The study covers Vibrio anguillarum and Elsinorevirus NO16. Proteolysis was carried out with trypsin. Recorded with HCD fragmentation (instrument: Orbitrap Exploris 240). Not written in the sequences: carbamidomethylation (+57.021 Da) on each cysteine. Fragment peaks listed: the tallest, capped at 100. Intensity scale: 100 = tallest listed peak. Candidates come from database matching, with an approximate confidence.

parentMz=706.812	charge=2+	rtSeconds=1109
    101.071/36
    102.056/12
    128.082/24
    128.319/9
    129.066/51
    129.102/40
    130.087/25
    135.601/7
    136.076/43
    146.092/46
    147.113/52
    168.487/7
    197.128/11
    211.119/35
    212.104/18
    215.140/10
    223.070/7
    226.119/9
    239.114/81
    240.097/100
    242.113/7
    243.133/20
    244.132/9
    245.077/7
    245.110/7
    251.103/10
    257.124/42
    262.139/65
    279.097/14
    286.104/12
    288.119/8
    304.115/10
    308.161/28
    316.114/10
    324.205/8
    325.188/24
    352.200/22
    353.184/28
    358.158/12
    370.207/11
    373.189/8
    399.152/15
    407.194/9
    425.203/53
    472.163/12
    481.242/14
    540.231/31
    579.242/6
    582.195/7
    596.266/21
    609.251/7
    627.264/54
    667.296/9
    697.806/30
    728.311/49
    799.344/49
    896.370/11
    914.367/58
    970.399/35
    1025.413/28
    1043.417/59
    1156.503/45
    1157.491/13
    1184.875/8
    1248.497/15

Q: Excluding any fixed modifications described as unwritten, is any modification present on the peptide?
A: No modification to report.

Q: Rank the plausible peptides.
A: QQIEDATSDYDK
Reliability: 99%

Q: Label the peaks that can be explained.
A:
  101.071 a1
  102.056 imm. E
  129.102 y1-H2O
  130.087 y1-NH3
  136.076 imm. Y
  147.113 y1
  215.140 internal-IE-CO
  239.114 b2-H2O
  240.097 b2-NH3
  243.133 internal-IE
  244.132 y2-H2O
  245.077 internal-ED
  245.110 y2-NH3
  251.103 internal-DY-CO
  257.124 b2
  262.139 y2
  279.097 internal-DY
  286.104 internal-TSD-H2O
  288.119 internal-DAT
  304.115 internal-TSD
  316.114 internal-EDA
  352.200 b3-H2O
  353.184 b3-NH3
  358.158 internal-IED
  370.207 b3
  407.194 y3-H2O
  425.203 y3
  481.242 b4-H2O
  540.231 y4
  596.266 b5-H2O
  609.251 y5-H2O
  627.264 y5
  667.296 b6-H2O
  697.806 p-H2O²⁺
  728.311 y6
  799.344 y7
  896.370 y8-H2O
  914.367 y8
  970.399 b9-H2O
  1025.413 y9-H2O
  1043.417 y9
  1156.503 y10
  1248.497 b11-H2O

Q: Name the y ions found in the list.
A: y1, y2, y3, y4, y5, y6, y7, y8, y9 and y10.

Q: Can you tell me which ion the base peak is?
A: For m/z 240.097, the assignment is b2-NH3: the first 2 residues (QQ), charge 1+ after loss of ammonia.